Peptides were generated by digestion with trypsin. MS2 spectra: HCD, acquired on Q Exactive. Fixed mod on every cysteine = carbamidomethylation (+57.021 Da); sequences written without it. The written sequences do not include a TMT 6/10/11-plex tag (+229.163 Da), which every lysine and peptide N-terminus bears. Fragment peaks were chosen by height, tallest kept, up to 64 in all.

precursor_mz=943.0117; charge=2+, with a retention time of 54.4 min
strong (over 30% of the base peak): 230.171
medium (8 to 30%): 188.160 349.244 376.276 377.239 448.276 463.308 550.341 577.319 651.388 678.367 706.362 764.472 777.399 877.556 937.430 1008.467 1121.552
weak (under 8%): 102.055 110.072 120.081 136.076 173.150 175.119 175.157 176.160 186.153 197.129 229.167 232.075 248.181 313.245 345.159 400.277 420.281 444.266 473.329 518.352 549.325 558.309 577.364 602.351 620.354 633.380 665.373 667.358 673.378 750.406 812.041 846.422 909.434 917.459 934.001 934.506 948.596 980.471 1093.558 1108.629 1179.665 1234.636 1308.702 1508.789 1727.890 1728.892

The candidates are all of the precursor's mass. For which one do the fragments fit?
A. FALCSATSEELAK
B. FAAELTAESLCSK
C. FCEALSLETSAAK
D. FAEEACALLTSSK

D. Number of matched b and y ions: 4 for A, 5 for B, 4 for C and 20 for D.

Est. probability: 99%
What each peak is: 376.276 y1 +K, 463.308 y2 +S, 550.341 y3 +S, 651.388 y4 +T, 764.472 y5 +L, 877.556 y6 +L, 948.596 y7 +A, 1108.629 y8 +C, 1179.665 y9 +A, 1308.702 y10 +E, 1508.789 y12 +AE, 377.239 b1 +F, 448.276 b2 +A, 577.319 b3 +E, 706.362 b4 +E, 777.399 b5 +A, 937.430 b6 +C, 1008.467 b7 +A, 1121.552 b8 +L, 1234.636 b9 +L, 633.380 y4-H2O, 349.244 a1, 420.281 a2, 549.325 a3, 678.367 a4, 909.434 a6, 980.471 a7, 1093.558 a8, 934.001 precursor-H2O^2, 934.506 precursor-NH3^2, 232.075 internal-AC, 345.159 internal-CAL, 102.055 imm(E), 120.081 imm(F), 230.171 whole tag